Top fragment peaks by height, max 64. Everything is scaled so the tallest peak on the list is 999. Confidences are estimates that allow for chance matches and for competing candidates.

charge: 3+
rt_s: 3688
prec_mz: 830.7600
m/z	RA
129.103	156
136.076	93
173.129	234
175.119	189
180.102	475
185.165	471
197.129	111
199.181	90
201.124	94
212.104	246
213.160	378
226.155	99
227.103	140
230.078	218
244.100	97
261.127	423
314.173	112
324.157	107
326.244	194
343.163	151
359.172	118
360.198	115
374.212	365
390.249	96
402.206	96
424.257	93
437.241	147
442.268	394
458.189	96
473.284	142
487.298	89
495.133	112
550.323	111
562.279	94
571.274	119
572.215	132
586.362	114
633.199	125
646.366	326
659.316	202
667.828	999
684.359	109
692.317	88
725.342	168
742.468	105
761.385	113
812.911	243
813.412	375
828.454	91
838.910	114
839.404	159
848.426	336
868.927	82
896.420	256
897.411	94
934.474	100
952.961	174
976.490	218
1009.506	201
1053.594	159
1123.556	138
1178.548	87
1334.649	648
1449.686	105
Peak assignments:
  667.828 y11++
  1334.649 y11
  185.165 a2
  261.127 int(LM(ox))
  213.160 b2
  374.212 int(ILM(ox))
  848.426 y7
  646.366 y5
  896.420 y15++
  212.104 int(PN)
  230.078 int(DN)
  976.490 y8
  659.316 y11-NH3++
  1009.506 y17++
  326.244 b3
  175.119 y1
  952.961 y16++
  725.342 y12++
  839.404 y14++ 13C
  343.163 int(LDN)
  473.284 b4
  1123.556 y9
  359.172 int(PNF)
  586.362 b5
  838.910 y14++
  761.385 y6
  1449.686 y12
  390.249 y3
  458.189 int(DNLD)
  562.279 y9++
  487.298 int(ILM(ox)L)
Putative peptide: VILM(ox)LLDNLDPNFQSDQQSKR
Match confidence: secure, 99%
Also possible: n/a
Mods: oxidation on M4; Molecular formula: C107H176N30O36S; Calculated monoisotopic mass: 2489.2584 Da; Error: -0.1 ppm; Bonds covered: 15 of 20; From protein: Histone-lysine N-methyltransferase EHMT2 (EHMT2, Q96KQ7); Residues: 666-686

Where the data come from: This sample is of Homo sapiens origin. The protease used was trypsin. Method used for fragmentation: HCD.